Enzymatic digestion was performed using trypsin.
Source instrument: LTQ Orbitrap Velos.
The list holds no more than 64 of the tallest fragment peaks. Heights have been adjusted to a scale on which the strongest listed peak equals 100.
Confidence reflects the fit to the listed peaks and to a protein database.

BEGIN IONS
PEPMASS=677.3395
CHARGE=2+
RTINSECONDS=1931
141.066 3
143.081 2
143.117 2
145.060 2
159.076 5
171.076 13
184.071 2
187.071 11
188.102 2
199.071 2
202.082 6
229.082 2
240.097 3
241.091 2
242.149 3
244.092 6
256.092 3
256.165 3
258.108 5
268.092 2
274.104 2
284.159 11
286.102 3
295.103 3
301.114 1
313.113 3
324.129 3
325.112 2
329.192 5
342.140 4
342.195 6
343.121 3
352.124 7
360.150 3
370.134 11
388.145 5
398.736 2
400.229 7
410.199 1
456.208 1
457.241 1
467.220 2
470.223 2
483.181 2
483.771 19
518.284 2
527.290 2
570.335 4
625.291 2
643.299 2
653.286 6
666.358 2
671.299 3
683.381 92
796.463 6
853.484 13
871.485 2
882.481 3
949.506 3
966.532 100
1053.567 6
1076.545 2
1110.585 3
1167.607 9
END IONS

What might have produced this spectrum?
GEGGSP[Oxidation]GLP[Oxidation]GIAGPR [probable, 90%]

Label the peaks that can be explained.
966.532 is y10; 683.381 is y7; 483.771 is y10++; 853.484 is y9; 171.076 is int P[Oxidation]G; 284.159 is int P[Oxidation]GL; 187.071 is b2; 370.134 is b5-H2O; 1167.607 is y13; 400.229 is y4; 1053.567 is y11; 653.286 is b8-H2O; 342.195 is y7++; 796.463 is y8; 244.092 is b3; 202.082 is int GGS; 388.145 is b5; 159.076 is a2; 258.108 is int GSP[Oxidation]; 329.192 is y3; 570.335 is y6; 1110.585 is y12; 240.097 is int GSP[Oxidation]-H2O; 671.299 is b8; 360.150 is a5; 242.149 is int GIA; 949.506 is y10-NH3; 483.181 is b6-H2O; 145.060 is int GS; 527.290 is y11++; 518.284 is y11-H2O++; 184.071 is int GGS-H2O; 398.736 is y8++; 666.358 is y7-NH3; 143.081 is int P[Oxidation]G-CO; 643.299 is a8; 301.114 is b4

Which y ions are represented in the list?
y3, y4, y6, y7, y8, y9, y10, y11, y12 and y13.

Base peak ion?
The signal at m/z 966.532 is annotated y10: the last 10 residues (PGLPGIAGPR), charge 1+.